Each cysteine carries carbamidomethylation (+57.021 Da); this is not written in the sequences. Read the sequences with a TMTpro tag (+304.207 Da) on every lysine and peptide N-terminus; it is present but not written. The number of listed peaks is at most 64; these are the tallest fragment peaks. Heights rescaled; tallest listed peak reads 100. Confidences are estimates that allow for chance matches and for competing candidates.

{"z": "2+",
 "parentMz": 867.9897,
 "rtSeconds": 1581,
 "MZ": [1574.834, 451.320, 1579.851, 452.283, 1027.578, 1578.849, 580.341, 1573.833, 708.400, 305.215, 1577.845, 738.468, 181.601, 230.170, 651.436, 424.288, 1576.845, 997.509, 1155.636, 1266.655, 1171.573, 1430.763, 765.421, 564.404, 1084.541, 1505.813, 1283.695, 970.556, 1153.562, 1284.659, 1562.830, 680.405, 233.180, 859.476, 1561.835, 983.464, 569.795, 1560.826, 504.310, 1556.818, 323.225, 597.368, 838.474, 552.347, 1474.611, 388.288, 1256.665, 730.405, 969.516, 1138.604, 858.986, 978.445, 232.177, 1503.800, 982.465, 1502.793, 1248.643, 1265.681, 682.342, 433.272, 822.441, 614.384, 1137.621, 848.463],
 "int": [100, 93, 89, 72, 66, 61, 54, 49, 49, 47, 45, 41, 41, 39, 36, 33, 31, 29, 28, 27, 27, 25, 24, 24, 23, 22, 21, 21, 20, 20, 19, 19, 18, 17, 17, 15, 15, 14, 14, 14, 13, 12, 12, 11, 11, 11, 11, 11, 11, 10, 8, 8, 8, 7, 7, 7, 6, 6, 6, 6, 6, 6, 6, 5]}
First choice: FQQGTMSSLK (confident, 99%)
Mods: only the fixed ones
Monoisotopic mass: 1733.9631 Da
Backbone bonds with an ion: 8 of 9
Protein: Mevalonate kinase (Mvk, Q9R008)
Taxon: Mus musculus
Neutral mass: 1733.965 Da
Interpreted peaks: 305.215 [tag ion], 424.288 [a1], 451.320 [y1], 452.283 [b1], 552.347 [a2], 564.404 [y2], 580.341 [b2], 651.436 [y3], 680.405 [a3], 708.400 [b3], 738.468 [y4], 765.421 [b4], 848.463 [b5-H2O], 858.986 [p-H2O++], 859.476 [p-NH3++], 969.516 [a6], 970.556 [y6], 997.509 [b6], 1027.578 [y7], 1084.541 [b7], 1137.621 [y8-H2O], 1138.604 [y8-NH3], 1153.562 [b8-H2O], 1155.636 [y8], 1171.573 [b8], 1256.665 [a9], 1265.681 [y9-H2O], 1266.655 [b9-H2O], 1283.695 [y9], 1284.659 [b9]

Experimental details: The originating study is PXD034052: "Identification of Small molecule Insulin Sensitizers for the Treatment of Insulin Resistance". The sample originates from Mus musculus. Conditions of this sample: multiplex: pooled TMTpro-16plex channels of mixed experimental conditions. Peptides were produced with trypsin as the protease. Note that the data were acquired on Orbitrap Eclipse with HCD fragmentation.